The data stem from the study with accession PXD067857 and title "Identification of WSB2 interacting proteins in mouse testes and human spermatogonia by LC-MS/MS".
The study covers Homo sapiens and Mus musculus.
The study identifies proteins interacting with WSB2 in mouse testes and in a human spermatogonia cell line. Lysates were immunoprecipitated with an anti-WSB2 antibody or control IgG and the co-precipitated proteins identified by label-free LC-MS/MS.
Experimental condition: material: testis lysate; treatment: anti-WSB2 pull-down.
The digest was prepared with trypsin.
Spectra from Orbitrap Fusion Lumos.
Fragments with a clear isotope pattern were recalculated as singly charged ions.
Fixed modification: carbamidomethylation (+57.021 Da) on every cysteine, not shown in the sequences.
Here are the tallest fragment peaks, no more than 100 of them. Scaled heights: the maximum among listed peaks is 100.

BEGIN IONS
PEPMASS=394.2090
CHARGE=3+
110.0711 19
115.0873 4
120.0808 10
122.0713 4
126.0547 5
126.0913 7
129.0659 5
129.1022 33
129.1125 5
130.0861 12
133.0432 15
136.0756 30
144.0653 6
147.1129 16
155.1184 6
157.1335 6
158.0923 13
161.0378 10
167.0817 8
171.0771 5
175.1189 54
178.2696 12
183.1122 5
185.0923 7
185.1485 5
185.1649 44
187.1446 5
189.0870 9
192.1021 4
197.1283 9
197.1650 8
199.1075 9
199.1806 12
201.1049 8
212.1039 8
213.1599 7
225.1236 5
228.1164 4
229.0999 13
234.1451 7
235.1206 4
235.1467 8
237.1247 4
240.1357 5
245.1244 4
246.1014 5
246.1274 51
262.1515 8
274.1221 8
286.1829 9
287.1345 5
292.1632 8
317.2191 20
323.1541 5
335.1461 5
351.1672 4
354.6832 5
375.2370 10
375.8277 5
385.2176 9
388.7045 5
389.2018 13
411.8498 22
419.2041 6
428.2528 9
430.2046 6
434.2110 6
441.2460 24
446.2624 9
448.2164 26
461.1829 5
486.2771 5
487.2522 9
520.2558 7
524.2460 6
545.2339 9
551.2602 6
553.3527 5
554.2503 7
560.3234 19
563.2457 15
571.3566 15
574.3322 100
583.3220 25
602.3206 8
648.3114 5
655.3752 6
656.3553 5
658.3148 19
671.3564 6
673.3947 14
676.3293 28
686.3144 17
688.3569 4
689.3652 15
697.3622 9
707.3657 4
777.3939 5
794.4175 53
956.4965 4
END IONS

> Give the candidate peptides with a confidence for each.
* CIIPNHEK(ac)K (confidence 90%)

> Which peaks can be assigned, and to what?
794.4175 -> y6, 246.1274 -> a2, 129.1022 -> y1-H2O, 583.3220 -> y4, 317.2191 -> y2, 110.0711 -> immonium H, 147.1129 -> y1, 133.0432 -> a1, 389.2018 -> y6-NH3++, 130.0861 -> y1-NH3, 428.2528 -> y3-H2O, 697.3622 -> y5, 446.2624 -> y3, 274.1221 -> b2, 292.1632 -> y4++, 126.0913 -> immonium K(ac)-NH3, 551.2602 -> internal NHEK(ac), 777.3939 -> y6-NH3, 388.7045 -> y6-H2O++, 648.3114 -> internal PNHEK(ac)

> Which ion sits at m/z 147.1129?
You are looking at y1 at m/z 147.1129, which corresponds to the last residue (K), charge 1+.